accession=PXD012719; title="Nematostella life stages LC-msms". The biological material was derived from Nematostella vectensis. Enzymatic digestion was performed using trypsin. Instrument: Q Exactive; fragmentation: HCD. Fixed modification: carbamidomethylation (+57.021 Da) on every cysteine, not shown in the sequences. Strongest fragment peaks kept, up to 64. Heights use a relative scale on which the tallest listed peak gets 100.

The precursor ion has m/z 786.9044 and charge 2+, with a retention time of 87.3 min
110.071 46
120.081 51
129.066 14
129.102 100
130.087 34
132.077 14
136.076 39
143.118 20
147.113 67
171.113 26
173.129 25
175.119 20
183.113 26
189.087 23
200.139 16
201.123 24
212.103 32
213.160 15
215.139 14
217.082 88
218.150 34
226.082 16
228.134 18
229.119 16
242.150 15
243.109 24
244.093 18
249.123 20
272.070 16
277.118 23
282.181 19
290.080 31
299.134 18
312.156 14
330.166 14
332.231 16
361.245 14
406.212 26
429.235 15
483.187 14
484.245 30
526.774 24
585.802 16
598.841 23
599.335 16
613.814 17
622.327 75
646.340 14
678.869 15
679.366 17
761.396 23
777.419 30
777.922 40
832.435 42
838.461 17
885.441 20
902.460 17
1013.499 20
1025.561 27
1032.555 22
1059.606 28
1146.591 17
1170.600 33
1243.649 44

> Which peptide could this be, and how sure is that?
SELPNSLANQIMQK
Confidence: high

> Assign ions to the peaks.
129.102  y1-H2O
130.087  y1-NH3
147.113  y1
189.087  a2
217.082  b2
299.134  int. PNS
312.156  b3-H2O
330.166  b3
406.212  y3
613.814  y11-NH3++
622.327  y11++
678.869  y12++
679.366  y12++ 13C
761.396  y6
832.435  y7
1032.555  y9
1146.591  y10
1243.649  y11

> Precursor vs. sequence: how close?
The mass error is -2.2 ppm, as the calculated m/z is 786.9061.

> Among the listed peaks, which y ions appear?
y1, y3, y6, y7, y9, y10, y11 and y12.

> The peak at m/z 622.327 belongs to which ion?
The peak at m/z 622.327 is assigned to y11++, which represents the last 11 residues (PNSLANQIMQK), charge 2+.

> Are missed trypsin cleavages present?
No.